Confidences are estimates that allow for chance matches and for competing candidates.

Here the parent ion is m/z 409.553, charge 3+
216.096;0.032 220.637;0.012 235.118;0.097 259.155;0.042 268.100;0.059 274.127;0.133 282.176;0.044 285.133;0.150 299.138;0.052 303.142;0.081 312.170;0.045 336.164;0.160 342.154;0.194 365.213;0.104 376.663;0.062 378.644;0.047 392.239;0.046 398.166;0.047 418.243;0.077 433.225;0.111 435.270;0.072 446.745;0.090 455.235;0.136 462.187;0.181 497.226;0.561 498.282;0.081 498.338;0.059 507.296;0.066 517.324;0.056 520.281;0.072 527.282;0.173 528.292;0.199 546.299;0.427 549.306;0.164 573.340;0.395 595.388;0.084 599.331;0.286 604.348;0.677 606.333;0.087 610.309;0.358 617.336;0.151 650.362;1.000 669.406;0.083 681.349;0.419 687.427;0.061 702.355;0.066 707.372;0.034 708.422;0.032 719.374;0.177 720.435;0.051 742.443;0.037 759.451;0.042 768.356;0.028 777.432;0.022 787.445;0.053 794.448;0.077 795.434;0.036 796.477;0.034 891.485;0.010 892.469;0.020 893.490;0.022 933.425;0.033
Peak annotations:
- y2 +FH, 303.142
- y4 +GH, 497.226
- y5 +L, 610.309
- y6 +A, 681.349
- y8 +PL, 891.485
- b2 +HP, 235.118
- b3 +T, 336.164
- b4 +P, 433.225
- b5 +L, 546.299
- b6 +A, 617.336
- b8 +LG, 787.445
- y2-H2O, 285.133
- b5-H2O, 528.292
- b6-H2O, 599.331
- b10-H2O(2+), 527.282
- a8, 759.451
- internal-GHF, 342.154
Proposed sequence: HPTPLALGHFH, 0.99
Mods: none
Molecular formula: C58H83N17O13
Monoisotopic mass: 1225.6356 Da
Bonds covered: 8 of 10
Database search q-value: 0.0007
Taxon: Homo sapiens
Precursor neutral mass: 1225.637 Da
Termini: one end was not made by the enzyme
Residues the ladder does not order: H1-P2, F10-H11

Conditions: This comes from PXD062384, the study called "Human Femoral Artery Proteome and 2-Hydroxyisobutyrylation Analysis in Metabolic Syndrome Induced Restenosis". Biological source: Homo sapiens. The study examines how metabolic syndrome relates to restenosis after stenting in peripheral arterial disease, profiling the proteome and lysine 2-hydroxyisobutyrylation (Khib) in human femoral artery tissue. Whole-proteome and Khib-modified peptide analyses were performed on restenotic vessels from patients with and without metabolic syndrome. The proteins were cleaved with trypsin. Instrument for these spectra: timsTOF Pro. The software merged each recognised isotope cluster into one peak at charge 1.